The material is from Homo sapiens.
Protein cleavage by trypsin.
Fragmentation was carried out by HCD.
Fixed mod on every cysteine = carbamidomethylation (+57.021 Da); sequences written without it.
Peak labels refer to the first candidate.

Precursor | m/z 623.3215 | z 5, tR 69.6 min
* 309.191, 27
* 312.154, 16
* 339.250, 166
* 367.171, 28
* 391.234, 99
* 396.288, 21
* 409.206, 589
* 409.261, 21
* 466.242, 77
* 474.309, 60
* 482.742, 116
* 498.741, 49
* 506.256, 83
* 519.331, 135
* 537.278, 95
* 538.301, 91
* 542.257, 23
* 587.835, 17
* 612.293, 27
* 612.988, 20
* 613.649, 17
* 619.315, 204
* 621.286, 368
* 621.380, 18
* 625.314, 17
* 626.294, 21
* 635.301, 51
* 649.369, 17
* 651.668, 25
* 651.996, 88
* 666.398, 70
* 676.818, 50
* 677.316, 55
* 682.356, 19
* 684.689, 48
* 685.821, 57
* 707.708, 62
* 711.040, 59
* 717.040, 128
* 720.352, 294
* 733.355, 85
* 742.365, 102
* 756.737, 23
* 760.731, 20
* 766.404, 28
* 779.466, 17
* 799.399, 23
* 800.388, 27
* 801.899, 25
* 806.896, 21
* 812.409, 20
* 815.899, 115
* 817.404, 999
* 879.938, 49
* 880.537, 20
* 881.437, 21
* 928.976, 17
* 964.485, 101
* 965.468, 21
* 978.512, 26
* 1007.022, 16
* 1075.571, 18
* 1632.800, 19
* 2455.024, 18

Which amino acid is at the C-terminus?
K = lysine.

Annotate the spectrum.
y5+ (506.256), y6+ (621.286), y7+ (720.352), y8+ (817.404), y8++ (409.206), y9+ (964.485), y9++ (482.742), b4+ (367.171), b5+ (466.242), b6+ (537.278), b9+ (881.437), b10++ (498.741), b11++ (542.257), b12++ (635.301), b13++ (685.821), b14++ (742.365), b15++ (815.899), b16++ (879.938), b17+++ (619.315), b18+++ (651.668), b20+++ (717.040), y8-H2O+ (799.399), y8-NH3+ (800.388), y18-NH3++ (1007.022), b12-H2O++ (626.294), b13-H2O++ (676.818), b13-NH3++ (677.316), b14-H2O++ (733.355), b15-H2O++ (806.896), PVD internal (312.154), PPPV internal (391.234), PPPVF internal (538.301)

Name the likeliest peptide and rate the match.
HASAVASKEDSWTLFKPPPVFPVDNSSAK
Certainty: 99%

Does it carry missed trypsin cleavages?
1 (after K8).

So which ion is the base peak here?
m/z 817.404 is y8+: the last 8 residues (PVDNSSAK), charge 1+.

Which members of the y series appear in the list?
y5, y6, y7, y8 and y9.